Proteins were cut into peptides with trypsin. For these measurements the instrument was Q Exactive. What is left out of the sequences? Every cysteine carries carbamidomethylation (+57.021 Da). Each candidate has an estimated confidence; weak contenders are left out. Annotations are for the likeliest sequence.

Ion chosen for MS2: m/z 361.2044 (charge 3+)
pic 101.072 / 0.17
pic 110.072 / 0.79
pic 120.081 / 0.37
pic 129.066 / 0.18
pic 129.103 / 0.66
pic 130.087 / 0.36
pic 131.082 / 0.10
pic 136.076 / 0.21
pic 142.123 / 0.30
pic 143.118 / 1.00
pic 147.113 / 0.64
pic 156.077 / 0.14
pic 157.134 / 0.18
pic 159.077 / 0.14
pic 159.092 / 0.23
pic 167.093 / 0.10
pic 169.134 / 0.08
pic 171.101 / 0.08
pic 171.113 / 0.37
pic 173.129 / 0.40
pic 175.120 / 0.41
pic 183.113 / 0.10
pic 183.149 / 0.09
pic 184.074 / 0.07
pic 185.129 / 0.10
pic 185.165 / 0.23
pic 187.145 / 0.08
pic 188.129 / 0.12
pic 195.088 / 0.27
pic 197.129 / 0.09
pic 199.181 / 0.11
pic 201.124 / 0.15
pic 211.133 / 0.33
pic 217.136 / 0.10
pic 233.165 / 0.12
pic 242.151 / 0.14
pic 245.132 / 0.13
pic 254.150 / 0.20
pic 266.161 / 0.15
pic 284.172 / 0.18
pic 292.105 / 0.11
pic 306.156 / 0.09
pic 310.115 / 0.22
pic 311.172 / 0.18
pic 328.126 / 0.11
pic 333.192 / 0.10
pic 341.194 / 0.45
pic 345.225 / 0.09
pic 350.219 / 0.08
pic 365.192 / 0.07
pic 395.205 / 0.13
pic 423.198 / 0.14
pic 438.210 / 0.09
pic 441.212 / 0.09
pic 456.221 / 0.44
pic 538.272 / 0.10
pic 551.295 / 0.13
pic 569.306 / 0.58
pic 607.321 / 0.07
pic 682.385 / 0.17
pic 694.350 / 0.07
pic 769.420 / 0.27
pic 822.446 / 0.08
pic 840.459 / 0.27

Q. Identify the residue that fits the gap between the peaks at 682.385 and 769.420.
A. The match is serine (S): gap 87.035, residue mass 87.032.

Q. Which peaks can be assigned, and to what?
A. a2+ 101.072, imm H 110.072, b2+ 129.066, y1-H2O+ 129.103, y1-NH3+ 130.087, y1+ 147.113, y3++ 171.101, b3+ 242.151, y2-H2O+ 266.161, y2+ 284.172, internal DGH 310.115, y3+ 341.194, internal LDGH 423.198, y4-H2O+ 438.210, y4+ 456.221, y5-H2O+ 551.295, y5+ 569.306, y6+ 682.385, y7+ 769.420, y8-H2O+ 822.446, y8+ 840.459

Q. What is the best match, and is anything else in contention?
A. AGIASLLDGHK (confident)

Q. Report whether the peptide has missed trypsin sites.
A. It has none.